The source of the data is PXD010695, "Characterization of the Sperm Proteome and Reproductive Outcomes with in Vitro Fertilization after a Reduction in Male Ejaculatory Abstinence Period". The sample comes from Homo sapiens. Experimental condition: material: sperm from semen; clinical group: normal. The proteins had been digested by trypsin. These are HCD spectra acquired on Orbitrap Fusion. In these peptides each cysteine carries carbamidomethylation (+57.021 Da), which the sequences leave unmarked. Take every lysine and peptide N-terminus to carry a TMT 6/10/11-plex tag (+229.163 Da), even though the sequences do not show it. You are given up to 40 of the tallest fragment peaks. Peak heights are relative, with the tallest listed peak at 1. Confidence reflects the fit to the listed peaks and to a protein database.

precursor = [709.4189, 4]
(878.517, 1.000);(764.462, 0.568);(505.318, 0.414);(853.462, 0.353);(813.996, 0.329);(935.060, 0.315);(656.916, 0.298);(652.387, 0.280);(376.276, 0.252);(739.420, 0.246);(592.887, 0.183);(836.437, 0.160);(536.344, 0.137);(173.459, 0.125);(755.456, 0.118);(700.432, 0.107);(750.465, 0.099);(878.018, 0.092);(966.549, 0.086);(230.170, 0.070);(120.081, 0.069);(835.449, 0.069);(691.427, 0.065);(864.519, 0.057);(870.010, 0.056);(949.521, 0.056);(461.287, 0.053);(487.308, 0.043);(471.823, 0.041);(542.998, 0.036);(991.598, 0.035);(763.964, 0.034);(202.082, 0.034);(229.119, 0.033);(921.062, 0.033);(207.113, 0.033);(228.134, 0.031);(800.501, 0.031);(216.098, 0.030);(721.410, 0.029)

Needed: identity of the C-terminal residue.
K, that is, lysine.

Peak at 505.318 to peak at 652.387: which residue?
The match is phenylalanine (F): gap 147.069, residue mass 147.068.

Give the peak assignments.
y_1 at 376.276, y_2 at 505.318, y_3 at 652.387, y_4 at 739.420, y_5 at 853.462, y_6 at 966.549, b_4++ at 471.823, b_5++ at 536.344, b_6++ at 592.887, b_7++ at 656.916, b_8++ at 700.432, b_9++ at 764.462, b_10++ at 813.996, b_11++ at 878.517, b_12++ at 935.060, b_13++ at 991.598, y_2-H2O at 487.308, y_4-H2O at 721.410, y_5-H2O at 835.449, y_5-NH3 at 836.437, y_6-NH3 at 949.521, b_8-H2O++ at 691.427, b_9-H2O++ at 755.456, b_11-NH3++ at 870.010, int NS at 202.082, int QS at 216.098, int QV at 228.134, int VE at 229.119, F immonium at 120.081, tag ion at 230.170

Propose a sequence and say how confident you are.
LIKEELQSQVELLNSFEK
Chance of being right: 99%

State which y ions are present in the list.
y1, y2, y3, y4, y5 and y6.

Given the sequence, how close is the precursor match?
The theoretical m/z is 709.4175, which gives an error of +2.0 ppm.

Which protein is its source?
Tripeptidyl-peptidase 2 (TPP2, P29144), residues 169 to 186.